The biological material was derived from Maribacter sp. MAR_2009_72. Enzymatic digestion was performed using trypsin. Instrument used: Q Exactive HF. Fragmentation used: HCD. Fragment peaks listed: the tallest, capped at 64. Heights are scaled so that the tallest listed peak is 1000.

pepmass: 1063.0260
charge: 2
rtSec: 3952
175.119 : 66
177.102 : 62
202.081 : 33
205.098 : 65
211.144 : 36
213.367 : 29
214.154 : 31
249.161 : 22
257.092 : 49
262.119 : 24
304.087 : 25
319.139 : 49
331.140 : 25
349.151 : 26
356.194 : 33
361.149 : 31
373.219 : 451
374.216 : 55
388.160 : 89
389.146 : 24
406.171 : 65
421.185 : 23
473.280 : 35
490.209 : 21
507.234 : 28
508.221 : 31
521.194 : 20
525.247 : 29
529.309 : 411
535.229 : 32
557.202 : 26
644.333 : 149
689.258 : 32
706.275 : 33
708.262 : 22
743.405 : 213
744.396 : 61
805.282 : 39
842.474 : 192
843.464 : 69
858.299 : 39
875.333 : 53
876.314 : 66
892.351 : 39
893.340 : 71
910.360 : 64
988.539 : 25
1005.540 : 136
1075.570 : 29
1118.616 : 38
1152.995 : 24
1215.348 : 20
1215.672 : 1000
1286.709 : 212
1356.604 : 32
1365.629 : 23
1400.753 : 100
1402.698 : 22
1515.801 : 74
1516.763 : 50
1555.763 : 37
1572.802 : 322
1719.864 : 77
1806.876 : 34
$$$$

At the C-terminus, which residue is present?
The residue is arginine (R).

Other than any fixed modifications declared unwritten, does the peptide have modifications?
Yes - deamidation on N7.

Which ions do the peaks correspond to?
175.119 = y1 +R, 373.219 = y3 +PT, 529.309 = y5 +GV, 644.333 = y6 +D, 743.405 = y7 +V, 842.474 = y8 +V, 1005.540 = y9 +Y, 1118.616 = y10 +L, 1215.672 = y11 +P, 1286.709 = y12 +A, 1400.753 = y13 +N, 1572.802 = y15 +GN[+0.9840], 1719.864 = y16 +F, 205.098 = b2 +GF, 319.139 = b3 +N, 406.171 = b4 +S, 910.360 = b9, 356.194 = y3-NH3, 1555.763 = y15-NH3, 388.160 = b4-H2O, 389.146 = b4-NH3, 535.229 = b5-H2O, 708.262 = b7-NH3, 892.351 = b9-H2O, 893.340 = b9-NH3, 177.102 = a2, 202.081 = int. NS, 211.144 = int. PL, 262.119 = int. FN, 331.140 = int. FNS-H2O, 349.151 = int. FNS

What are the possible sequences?
GFNSFGN[+0.9840]NAPLYVVDGVPTR, probability 98%

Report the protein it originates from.
TonB-dependent receptor (V1I91_14010, A0ABU7IW86, Maribacter cobaltidurans), residues 196 to 215.